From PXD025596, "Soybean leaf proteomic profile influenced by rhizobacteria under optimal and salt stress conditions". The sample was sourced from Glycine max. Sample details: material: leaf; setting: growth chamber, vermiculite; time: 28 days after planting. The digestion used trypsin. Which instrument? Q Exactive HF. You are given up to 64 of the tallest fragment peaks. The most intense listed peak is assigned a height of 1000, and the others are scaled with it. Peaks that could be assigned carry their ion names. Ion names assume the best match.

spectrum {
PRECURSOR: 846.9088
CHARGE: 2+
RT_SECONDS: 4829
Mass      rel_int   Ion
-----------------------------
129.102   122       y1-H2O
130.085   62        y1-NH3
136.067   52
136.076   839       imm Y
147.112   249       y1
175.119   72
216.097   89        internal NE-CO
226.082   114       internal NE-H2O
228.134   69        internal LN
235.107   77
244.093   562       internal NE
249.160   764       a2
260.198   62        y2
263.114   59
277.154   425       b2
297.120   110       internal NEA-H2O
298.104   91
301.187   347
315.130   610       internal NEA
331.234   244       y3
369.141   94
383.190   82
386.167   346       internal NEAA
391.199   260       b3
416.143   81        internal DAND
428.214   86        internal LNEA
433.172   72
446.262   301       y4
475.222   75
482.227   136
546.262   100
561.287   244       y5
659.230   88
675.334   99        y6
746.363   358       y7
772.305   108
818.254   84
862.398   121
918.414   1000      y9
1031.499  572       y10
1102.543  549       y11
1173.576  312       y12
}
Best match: YLNEAALGDANDDAIK (almost certain, 99%)
Mods: none | Molecular formula: C72H113N19O28 | Theoretical neutral mass: 1691.8002 Da | Backbone bonds with an ion: 13 of 15 | Protein match: Ribulose bisphosphate carboxylase/oxygenase activase, chloroplastic (RCA03, D4N5G1) | Position in protein: 416-431